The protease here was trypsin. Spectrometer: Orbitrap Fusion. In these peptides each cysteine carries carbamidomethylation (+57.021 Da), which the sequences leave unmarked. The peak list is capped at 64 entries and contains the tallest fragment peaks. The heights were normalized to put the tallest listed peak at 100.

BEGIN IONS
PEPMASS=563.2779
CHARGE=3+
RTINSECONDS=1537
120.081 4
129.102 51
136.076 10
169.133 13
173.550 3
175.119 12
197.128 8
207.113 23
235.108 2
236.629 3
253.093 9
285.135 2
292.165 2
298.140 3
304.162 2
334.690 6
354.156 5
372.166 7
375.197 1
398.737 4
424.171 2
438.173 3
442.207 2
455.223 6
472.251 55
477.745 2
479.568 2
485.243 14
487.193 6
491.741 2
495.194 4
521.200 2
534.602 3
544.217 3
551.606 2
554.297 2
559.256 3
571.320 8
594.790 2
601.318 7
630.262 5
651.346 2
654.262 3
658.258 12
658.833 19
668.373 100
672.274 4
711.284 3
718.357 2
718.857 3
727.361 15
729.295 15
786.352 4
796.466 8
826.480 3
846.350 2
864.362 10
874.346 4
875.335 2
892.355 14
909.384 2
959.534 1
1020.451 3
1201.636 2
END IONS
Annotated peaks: 175.119: y1 +R | 304.162: y2 +E | 375.197: y3 +A | 472.251: y4 +P | 236.629: y4++ | 571.320: y5 +V | 668.373: y6 +P | 334.690: y6++ | 796.466: y7 +K | 398.737: y7++ | 959.534: y8 +Y | 1201.636: y11 +GQG | 601.318: y11++ | 658.833: y12++ +D | 727.361: y13++ +H | 485.243: y13+++ | 235.108: b2 +SF | 372.166: b3 +H | 487.193: b4 +D | 544.217: b5 +G | 672.274: b6 +Q | 729.295: b7 +G | 892.355: b8 +Y | 1020.451: b9 +K | 559.256: b10++ +P | 455.223: y4-NH3 | 554.297: y5-NH3 | 651.346: y6-NH3 | 718.357: y13-H2O++ | 718.857: y13-NH3++ | 354.156: b3-H2O | 654.262: b6-H2O | 711.284: b7-H2O | 874.346: b8-H2O | 875.335: b8-NH3 | 438.173: b8-NH3++ | 207.113: a2 | 864.362: a8 | 169.133: int(PV-CO) | 197.128: int(PV) | 253.093: int(HD) | 285.135: int(FH) | 292.165: int(YK) | 298.140: int(PAE) | 120.081: imm. F | 136.076: imm. Y
Call: SFHDGQGYKPVPAER
How sure: high
Calculated monoisotopic mass: 1686.8114 Da | Precursor error: +0.3 ppm | Matched intensity: 81% | Backbone bonds with an ion: 13 of 14 | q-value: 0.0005 | Observed mass: 1686.812 Da